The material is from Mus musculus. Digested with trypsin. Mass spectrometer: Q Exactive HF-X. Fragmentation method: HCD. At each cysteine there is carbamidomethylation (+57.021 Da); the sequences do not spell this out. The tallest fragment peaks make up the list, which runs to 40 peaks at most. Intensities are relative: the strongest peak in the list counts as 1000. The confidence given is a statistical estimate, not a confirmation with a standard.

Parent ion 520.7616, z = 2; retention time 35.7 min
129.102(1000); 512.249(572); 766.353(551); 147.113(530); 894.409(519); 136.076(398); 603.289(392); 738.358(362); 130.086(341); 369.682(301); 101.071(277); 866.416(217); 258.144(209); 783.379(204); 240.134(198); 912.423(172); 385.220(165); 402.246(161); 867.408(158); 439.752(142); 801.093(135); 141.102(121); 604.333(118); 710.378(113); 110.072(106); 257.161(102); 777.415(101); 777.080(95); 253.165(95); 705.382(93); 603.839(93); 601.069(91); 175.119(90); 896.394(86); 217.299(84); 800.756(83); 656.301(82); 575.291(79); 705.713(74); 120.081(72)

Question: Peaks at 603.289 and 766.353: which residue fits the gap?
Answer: The distance between the peaks is 163.064, which fits the residue mass of tyrosine (Y), 163.063.

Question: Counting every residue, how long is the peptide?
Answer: The peptide has 7 residues.

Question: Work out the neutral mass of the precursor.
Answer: By the relation M = (m/z − 1.00728) × 2, M is 1039.509 Da.

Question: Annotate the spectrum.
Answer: 147.113 y1; 656.301 y4; 385.220 b3; 603.289 b4; 766.353 b5; 894.409 b6; 129.102 y1-H2O; 130.086 y1-NH3; 257.161 y2-H2O; 258.144 y2-NH3; 253.165 b2-NH3; 575.291 a4; 738.358 a5; 866.416 a6; 512.249 precursor-NH3 2+; 101.071 imm. Q; 136.076 imm. Y

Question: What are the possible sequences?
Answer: IRDW(diox)YQK
Probability: 0.90

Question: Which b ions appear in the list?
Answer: b3, b4, b5 and b6.

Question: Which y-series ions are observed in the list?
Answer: y1 and y4.

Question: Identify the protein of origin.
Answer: Keratin, type I cytoskeletal 15 (Krt15, Q61414), residues 130 to 136; number of other genes with the same peptide: 2.

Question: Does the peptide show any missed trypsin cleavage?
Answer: n = 1; after R2.